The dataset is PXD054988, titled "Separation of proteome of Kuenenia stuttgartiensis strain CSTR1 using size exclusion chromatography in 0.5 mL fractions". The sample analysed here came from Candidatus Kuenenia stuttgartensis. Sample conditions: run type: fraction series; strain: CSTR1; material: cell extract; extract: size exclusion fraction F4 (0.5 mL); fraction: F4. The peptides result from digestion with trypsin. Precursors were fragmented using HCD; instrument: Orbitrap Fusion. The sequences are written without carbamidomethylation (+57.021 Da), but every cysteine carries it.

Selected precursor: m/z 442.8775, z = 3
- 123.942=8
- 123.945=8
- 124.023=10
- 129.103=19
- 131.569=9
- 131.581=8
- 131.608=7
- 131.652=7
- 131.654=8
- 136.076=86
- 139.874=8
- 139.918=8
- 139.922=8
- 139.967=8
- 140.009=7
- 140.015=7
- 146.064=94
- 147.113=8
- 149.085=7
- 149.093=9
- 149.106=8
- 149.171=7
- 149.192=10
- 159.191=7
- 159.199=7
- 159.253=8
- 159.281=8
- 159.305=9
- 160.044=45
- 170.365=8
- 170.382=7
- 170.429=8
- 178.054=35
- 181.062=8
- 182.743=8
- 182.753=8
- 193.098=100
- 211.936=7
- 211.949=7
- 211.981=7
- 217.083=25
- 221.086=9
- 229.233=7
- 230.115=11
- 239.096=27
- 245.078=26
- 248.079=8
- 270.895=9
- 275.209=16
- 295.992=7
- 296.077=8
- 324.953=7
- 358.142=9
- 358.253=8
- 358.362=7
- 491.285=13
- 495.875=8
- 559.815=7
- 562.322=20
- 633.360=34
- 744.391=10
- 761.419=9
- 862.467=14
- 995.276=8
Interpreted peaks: y1+ (147.113) | y2+ (275.209) | y4+ (491.285) | y5+ (562.322) | y6+ (633.360) | y7+ (761.419) | y8+ (862.467) | y1-H2O+ (129.103) | y7-NH3+ (744.391) | a2+ (193.098) | internal AAS (230.115) | immonium Y (136.076)
Peptide: GYDETQAASEKK, 99%
Calculated mass: 1325.6099 Da
Precursor error: +0.6 ppm
Bonds covered: 7 of 11
Stretches of unproven order: G1-E4, S9-E10